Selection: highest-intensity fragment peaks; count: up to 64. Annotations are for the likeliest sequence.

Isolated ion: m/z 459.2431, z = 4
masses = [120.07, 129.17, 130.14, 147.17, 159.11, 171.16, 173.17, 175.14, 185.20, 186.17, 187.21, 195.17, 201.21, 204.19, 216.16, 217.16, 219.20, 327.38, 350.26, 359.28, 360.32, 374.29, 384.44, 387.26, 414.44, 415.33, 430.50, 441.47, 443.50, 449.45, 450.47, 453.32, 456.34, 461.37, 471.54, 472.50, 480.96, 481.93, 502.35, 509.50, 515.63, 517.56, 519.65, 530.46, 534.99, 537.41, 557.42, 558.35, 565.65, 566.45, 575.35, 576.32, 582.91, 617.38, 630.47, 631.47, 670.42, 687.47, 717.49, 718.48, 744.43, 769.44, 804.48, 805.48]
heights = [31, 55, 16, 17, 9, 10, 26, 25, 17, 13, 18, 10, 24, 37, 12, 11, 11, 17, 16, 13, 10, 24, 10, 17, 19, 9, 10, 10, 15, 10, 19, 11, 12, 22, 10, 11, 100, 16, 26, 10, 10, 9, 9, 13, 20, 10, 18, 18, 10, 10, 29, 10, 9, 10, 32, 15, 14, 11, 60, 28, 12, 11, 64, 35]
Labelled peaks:
immonium F	120.07
a1 or y1-H2O	129.17
y1	147.17
y2-NH3	187.21
y2	204.19
y4	374.29
y5	461.37
b8²⁺	480.96
y6-NH3	558.35
y6	575.35
y6 iso1	576.32
b5 or b11²⁺	630.47
b12²⁺ or y7-NH3	687.47
b6	744.43
Match: RKTPFNTDLGENSGIGK
Certainty: 0.99
Other contenders: none in contention
Monoisotopic mass: 1832.9381 Da
Error: +2.8 ppm
Precursor neutral mass: 1832.943 Da
Order taken from the database: R1-N6, T7-D8, L9-E11, G14-I15

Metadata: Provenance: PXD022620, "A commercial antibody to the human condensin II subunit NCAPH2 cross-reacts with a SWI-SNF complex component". Taxon: Homo sapiens. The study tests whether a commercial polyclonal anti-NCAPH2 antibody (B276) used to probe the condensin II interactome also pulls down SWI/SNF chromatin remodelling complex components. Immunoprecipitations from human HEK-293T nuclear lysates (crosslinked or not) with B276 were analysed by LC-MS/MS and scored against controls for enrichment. Experimental condition: extract: on-bead tryptic digest of immunoprecipitate; method: Orbitrap Fusion. Digestion enzyme: trypsin. Method used for fragmentation: HCD. Expect fragment mass errors of up to 0.5 m/z.